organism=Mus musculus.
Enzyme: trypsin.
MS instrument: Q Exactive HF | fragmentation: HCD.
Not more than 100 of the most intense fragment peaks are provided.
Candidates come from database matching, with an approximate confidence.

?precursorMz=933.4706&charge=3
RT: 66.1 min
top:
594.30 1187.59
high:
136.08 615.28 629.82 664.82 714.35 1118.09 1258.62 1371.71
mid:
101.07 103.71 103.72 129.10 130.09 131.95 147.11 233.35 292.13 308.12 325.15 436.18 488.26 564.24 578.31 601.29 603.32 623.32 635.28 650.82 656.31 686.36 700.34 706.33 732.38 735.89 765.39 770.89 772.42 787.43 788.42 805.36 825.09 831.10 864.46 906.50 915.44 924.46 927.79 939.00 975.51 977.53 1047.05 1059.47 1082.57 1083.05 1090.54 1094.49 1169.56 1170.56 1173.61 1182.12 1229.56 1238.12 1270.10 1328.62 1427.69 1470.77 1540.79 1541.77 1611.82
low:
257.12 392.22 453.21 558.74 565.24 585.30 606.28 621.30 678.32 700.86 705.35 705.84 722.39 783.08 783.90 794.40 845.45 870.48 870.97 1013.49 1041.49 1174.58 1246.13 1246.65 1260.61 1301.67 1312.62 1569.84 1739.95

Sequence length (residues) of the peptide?
Length: 27 residues.

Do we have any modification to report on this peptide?
Negative.

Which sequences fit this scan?
SGYQQAASEHGLVVIAPDTSPRGCNIK (secure, 99%)

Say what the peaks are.
1187.59	y11
594.30	y11^2
664.82	b13^2
1258.62	y12
629.82	y12^2
136.08	imm(Y)
1118.09	y22^2
714.35	b14^2
615.28	b12^2
1371.71	y13
975.51	y9
1082.57	y21^2
1427.69	b14
1328.62	b13
488.26	y9^2
1611.82	b16
1047.05	y20^2
147.11	y1
1182.12	y23^2
1229.56	b12
308.12	b3
939.00	y18^2
1173.61	y23-NH3^2
686.36	y13^2
1470.77	y14
735.89	y14^2
1540.79	b15
436.18	b4
787.43	y7
564.24	b5
656.31	b13-NH3^2
927.79	parent-NH3^3
770.89	b15^2
292.13	internal-YQ
635.28	b6
130.09	y1-NH3
831.10	y24^3
101.07	imm(Q)
1270.10	b25^2
1090.54	y10
129.10	y1-H2O
1170.56	y11-NH3
621.30	y12-NH3^2
705.84	b14-NH3^2
705.35	b14-H2O^2
606.28	b12-H2O^2
1569.84	y15
1246.13	y24^2
1739.95	y17
257.12	internal-QQ
558.74	b11^2
870.48	y17^2